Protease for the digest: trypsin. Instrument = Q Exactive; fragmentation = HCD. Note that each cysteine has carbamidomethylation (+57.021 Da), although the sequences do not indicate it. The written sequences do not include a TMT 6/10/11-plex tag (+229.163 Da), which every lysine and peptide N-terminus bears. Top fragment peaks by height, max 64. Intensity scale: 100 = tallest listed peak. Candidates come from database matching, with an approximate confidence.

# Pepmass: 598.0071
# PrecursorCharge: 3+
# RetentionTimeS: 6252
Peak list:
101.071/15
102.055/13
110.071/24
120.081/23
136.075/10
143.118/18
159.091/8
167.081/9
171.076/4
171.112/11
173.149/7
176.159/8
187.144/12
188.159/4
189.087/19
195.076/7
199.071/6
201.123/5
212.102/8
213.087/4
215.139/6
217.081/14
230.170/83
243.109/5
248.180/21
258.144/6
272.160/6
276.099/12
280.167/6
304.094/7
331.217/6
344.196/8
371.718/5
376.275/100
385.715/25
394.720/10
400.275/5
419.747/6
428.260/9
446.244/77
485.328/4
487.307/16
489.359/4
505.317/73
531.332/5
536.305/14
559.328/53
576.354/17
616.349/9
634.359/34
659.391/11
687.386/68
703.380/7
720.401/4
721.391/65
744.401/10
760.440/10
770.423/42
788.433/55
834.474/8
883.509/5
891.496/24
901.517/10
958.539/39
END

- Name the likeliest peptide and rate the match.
  TDLQTLGLSEEK, firm, 99%

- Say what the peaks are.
  376.275  y1+
230.170  cleaved tag
446.244  b2+
505.317  y2+
687.386  b4+
721.391  y4+
788.433  b5+
559.328  b3+
770.423  b5-H2O+
958.539  b7+
634.359  y3+
891.496  y6+
189.087  int. SE-CO
143.118  int. LG-CO
487.307  y2-H2O+
101.071  imm(Q)
217.081  int. SE
102.055  imm(E)
187.144  int. TL-CO
171.112  int. LG
659.391  a4+
901.517  b6+
760.440  a5+
616.349  y3-H2O+
834.474  y5+
703.380  y4-H2O+
272.160  int. TLG
215.139  int. TL
331.217  b1+
258.144  int. GLS
199.071  int. SE-H2O
201.123  int. LS
531.332  a3+
883.509  b6-H2O+

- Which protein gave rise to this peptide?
  COMM domain-containing protein 7 (Commd7, Q8BG94), residues 94 to 105.

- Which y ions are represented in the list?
  y1, y2, y3, y4, y5 and y6.

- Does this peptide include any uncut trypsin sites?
  There are none.